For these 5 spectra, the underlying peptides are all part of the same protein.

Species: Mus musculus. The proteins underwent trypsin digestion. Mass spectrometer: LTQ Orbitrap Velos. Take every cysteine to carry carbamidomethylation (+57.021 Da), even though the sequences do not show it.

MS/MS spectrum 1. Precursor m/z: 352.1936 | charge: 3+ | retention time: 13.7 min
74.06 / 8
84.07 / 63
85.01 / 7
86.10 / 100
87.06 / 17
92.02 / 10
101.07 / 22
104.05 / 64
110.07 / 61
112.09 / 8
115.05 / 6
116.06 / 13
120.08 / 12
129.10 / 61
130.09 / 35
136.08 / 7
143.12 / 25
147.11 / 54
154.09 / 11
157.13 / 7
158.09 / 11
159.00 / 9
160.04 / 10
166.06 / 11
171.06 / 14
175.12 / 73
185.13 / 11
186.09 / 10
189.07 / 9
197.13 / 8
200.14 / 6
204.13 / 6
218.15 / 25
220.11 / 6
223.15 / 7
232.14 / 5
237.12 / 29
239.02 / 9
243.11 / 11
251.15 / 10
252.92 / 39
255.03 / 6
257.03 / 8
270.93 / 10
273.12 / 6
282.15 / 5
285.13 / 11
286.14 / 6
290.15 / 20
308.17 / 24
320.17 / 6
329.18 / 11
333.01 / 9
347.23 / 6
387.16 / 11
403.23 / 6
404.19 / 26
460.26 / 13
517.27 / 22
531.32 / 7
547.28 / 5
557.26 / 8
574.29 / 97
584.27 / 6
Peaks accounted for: 147.11 [y1 +K], 74.06 [y1^2], 218.15 [y2 +A], 403.23 [y4 +GQ], 460.26 [y5 +G], 547.28 [y6 +S], 308.17 [b3 +AVH], 130.09 [y1-NH3], 200.14 [y2-H2O], 329.18 [y3-NH3], 143.12 [a2], 243.11 [int GGQ], 86.10 [Imm-L/I], 110.07 [Imm-H]
Best candidate: AVHLSSGGQAK, 99%

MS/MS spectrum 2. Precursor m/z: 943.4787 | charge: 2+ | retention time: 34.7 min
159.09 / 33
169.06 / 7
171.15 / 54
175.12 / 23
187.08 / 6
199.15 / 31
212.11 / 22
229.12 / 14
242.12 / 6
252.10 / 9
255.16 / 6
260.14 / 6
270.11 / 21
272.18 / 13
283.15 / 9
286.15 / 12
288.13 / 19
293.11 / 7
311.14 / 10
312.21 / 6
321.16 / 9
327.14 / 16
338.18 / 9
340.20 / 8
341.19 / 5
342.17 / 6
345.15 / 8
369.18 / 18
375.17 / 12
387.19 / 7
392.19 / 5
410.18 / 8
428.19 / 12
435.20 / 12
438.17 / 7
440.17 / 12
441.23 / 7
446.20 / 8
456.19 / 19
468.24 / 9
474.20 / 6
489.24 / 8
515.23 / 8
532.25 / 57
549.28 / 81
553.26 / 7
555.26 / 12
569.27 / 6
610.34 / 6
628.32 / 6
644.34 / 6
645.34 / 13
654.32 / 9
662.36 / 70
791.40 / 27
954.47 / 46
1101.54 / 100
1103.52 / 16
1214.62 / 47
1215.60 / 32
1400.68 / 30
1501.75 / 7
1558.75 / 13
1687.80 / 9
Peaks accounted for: 175.12 [y1 +R], 338.18 [y2 +Y], 549.28 [y4 +PN], 662.36 [y5 +L], 791.40 [y6 +E], 954.47 [y7 +Y], 1101.54 [y8 +F], 1214.62 [y9 +I], 1400.68 [y10 +W], 1501.75 [y11 +T], 1558.75 [y12 +G], 1687.80 [y13 +E], 199.15 [b2 +VV], 321.16 [y2-NH3], 435.20 [y3-NH3], 532.25 [y4-NH3], 645.34 [y5-NH3], 468.24 [b5-H2O], 654.32 [b6-H2O], 171.15 [a2], 283.15 [int FY-CO], 293.11 [int YE], 311.14 [int FY], 327.14 [int GTW-H2O], 345.15 [int GTW], 375.17 [int PNY], 387.19 [int VEGT], 159.09 [Imm-W]
Best candidate: VVEGTWIFYELPNYR, 99%

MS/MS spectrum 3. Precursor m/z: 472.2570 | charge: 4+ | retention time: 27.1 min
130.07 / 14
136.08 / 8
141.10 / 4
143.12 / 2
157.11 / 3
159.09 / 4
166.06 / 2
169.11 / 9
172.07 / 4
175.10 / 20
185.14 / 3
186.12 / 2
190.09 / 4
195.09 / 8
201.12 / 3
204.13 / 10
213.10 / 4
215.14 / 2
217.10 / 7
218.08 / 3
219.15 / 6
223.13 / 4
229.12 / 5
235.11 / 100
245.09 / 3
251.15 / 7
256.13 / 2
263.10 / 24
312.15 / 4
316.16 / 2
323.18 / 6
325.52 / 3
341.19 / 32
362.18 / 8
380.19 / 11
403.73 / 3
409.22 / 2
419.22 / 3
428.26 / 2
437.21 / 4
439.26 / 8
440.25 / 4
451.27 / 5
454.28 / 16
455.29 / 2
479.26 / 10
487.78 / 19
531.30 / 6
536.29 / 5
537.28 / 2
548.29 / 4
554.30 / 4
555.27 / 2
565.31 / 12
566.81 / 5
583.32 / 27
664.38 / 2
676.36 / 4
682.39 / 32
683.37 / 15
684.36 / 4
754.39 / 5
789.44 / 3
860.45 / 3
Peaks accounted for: 565.31 [y4], 403.73 [y6^2 +IQ], 439.26 [y7^2 +A], 487.78 [y8^2 +P], 325.52 [y8^3], 531.30 [y9^2 +S], 566.81 [y10^2 +A], 554.30 [y15^3], 440.25 [b4], 754.39 [b7 +WGA], 548.29 [y4-NH3], 676.36 [y5-NH3], 789.44 [y6-NH3], 479.26 [y8-NH3^2], 159.09 [Imm-W]
Best candidate: KPVDWGAASPAIQSFRR, 99%

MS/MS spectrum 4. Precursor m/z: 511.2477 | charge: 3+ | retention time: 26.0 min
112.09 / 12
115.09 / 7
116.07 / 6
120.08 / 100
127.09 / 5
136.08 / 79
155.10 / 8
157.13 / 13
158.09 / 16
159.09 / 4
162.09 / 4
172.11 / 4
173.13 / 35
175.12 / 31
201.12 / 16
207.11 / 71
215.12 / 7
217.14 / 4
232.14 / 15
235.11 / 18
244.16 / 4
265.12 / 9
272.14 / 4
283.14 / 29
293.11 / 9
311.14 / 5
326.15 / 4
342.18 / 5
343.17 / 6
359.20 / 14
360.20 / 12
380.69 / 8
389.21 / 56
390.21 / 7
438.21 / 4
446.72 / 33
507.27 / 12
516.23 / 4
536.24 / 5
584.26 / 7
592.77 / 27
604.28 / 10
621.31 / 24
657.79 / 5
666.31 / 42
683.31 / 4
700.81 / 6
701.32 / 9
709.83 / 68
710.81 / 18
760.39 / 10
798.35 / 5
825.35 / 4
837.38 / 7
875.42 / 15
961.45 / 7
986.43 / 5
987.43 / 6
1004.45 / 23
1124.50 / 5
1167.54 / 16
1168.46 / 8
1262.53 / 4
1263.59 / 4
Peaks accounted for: 175.12 [y1 +R], 232.14 [y2 +G], 360.20 [y3 +Q], 507.27 [y4 +F], 621.31 [y5 +N], 389.21 [y6^2 +R], 446.72 [y7^2 +D], 592.77 [y9^2 +YE], 666.31 [y10^2 +F], 709.83 [y11^2 +S], 201.12 [b2 +IS], 158.09 [y1-NH3], 215.12 [y2-NH3], 343.17 [y3-NH3], 604.28 [y5-NH3], 760.39 [y6-NH3], 380.69 [y6-NH3^2], 875.42 [y7-NH3], 438.21 [y7-NH3^2], 1004.45 [y8-NH3], 1167.54 [y9-NH3], 584.26 [y9-NH3^2], 657.79 [y10-NH3^2], 700.81 [y11-H2O^2], 701.32 [y11-NH3^2], 173.13 [a2], 207.11 [int SF-CO], 235.11 [int SF], 265.12 [int YE-CO], 272.14 [int DR], 283.14 [int FY-CO], 293.11 [int YE], 311.14 [int FY], 112.09 [Imm-R-NH3], 120.08 [Imm-F], 136.08 [Imm-Y]
Best candidate: ISFYEDRNFQGR, 99%

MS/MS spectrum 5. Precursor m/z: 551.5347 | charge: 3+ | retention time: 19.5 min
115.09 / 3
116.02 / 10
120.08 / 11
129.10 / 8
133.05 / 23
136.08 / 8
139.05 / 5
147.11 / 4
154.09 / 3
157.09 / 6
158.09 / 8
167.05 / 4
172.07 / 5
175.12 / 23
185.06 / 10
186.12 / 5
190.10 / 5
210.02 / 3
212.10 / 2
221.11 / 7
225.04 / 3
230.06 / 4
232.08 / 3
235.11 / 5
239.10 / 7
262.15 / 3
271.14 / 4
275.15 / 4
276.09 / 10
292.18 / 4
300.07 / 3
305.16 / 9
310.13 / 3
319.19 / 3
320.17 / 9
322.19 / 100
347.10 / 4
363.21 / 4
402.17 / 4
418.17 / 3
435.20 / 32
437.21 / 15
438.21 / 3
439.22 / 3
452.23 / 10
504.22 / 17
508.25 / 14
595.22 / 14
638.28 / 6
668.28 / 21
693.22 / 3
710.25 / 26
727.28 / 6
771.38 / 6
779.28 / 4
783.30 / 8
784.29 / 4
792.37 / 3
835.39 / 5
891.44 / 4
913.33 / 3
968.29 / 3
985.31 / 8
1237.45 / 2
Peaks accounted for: 175.12 [y1 +R], 322.19 [y2 +F], 437.21 [y3 +D], 508.25 [y4 +A], 668.28 [y5 +C], 783.30 [y6 +D], 320.17 [b2 +RY], 435.20 [b3 +D], 595.22 [b4 +C], 710.25 [b5 +D], 985.31 [b7 +CD], 158.09 [y1-NH3], 305.16 [y2-NH3], 418.17 [b3-NH3], 693.22 [b5-NH3], 968.29 [b7-NH3], 292.18 [a2], 347.10 [int DCA], 120.08 [Imm-F], 136.08 [Imm-Y]
Best candidate: RYDCDCDCADFR, 99%

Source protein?
Gamma-crystallin S (Crygs, O35486).

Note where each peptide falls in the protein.
ISFYEDRNFQGR (8-19), RYDCDCDCADFR (20-31), AVHLSSGGQAK (85-95), VVEGTWIFYELPNYR (132-146), KPVDWGAASPAIQSFRR (159-175).

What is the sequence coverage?
38% coverage, from 67 of 178 residues.